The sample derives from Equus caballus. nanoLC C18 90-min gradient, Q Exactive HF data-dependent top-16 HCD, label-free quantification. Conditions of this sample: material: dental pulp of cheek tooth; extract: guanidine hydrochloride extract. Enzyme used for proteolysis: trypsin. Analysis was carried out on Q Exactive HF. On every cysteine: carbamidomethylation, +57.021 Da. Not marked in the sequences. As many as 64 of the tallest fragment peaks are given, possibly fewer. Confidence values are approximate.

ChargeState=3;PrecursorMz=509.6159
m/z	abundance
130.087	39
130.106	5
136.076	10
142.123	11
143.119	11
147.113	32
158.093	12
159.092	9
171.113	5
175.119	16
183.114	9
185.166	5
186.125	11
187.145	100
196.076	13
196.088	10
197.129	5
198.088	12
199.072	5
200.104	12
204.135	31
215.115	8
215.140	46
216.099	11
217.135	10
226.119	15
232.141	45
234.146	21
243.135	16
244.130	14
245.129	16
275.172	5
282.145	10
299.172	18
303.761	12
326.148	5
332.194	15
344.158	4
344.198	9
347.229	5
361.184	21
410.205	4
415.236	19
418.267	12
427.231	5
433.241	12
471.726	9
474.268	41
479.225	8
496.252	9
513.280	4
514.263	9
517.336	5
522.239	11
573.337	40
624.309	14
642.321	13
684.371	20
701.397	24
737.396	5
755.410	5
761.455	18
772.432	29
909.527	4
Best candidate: QGLQSQIAQVLEGR (confident)
Formula: C64H111N21O22
Calculated mass: 1525.8213 Da
Precursor error: +3.0 ppm
Explained intensity: 35%
Cleavages seen: 11 of 13
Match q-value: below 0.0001
Protein match: Nestin (NES, F6YXF3)
Residues: 329-342
Stretches of unproven order: Q1-L3
Labelled peaks:
175.12 → y(1)
232.14 → y(2)
361.18 → y(3)
474.27 → y(4)
573.34 → y(5)
701.40 → y(6)
772.43 → y(7)
299.17 → b(3)
427.23 → b(4)
514.26 → b(5)
642.32 → b(6)
755.41 → b(7)
215.12 → y(2)-NH3
344.16 → y(3)-NH3
684.37 → y(6)-NH3
282.15 → b(3)-NH3
410.21 → b(4)-NH3
496.25 → b(5)-H2O
624.31 → b(6)-H2O
737.40 → b(7)-H2O
158.09 → a(2)